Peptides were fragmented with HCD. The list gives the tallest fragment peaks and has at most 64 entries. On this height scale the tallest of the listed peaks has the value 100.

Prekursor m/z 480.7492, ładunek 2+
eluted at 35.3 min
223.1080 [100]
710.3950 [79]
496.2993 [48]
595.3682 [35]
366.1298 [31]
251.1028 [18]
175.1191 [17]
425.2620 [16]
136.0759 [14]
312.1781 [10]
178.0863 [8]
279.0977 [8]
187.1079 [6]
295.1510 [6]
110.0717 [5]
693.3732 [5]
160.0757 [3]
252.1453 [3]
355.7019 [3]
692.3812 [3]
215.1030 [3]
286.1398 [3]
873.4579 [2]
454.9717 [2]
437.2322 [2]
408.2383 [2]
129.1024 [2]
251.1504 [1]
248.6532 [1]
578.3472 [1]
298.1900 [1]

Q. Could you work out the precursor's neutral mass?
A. 959.484 Da. Working: subtract the proton mass 1.00728 from the m/z, then multiply by 2.

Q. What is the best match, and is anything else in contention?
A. SYDVALHR
How sure: 99%

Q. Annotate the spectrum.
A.
ion	m/z
H immonium	110.0717
Y immonium	136.0759
y(1)	175.1191
int(DV-CO)	187.1079
int(DV)	215.1030
a(2)	223.1080
y(4)(2+)	248.6532
b(2)	251.1028
int(LH)	251.1504
int(YD)	279.0977
int(DVA)	286.1398
y(2)-NH3	295.1510
y(5)(2+)	298.1900
y(2)	312.1781
y(6)(2+)	355.7019
b(3)	366.1298
y(3)-NH3	408.2383
y(3)	425.2620
y(7)(2+)	437.2322
y(4)	496.2993
y(5)-NH3	578.3472
y(5)	595.3682
y(6)-H2O	692.3812
y(6)-NH3	693.3732
y(6)	710.3950
y(7)	873.4579

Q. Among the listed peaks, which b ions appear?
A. b2 and b3.